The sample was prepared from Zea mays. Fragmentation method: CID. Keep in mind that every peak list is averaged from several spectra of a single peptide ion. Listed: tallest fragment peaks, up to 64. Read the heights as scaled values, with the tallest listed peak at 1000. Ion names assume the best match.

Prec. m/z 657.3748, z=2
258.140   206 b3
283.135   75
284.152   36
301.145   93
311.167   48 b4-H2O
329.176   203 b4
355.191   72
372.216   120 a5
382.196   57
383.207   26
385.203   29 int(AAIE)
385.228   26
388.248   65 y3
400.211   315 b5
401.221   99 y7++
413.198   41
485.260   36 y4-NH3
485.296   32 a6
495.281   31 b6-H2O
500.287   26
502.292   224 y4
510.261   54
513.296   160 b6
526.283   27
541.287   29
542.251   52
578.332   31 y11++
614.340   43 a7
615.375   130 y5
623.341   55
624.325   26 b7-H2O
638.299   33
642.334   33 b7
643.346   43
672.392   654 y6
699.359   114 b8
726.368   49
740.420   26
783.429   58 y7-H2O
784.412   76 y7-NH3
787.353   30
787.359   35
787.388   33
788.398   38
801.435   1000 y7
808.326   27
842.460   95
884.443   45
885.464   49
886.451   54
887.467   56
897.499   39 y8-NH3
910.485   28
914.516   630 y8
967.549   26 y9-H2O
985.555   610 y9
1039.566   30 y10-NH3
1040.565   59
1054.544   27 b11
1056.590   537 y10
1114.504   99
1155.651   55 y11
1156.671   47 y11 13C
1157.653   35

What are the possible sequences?
- SAVAAIEGINQIK: 99%

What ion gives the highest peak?
For m/z 801.435, the assignment is y7: the last 7 residues (EGINQIK), charge 1+.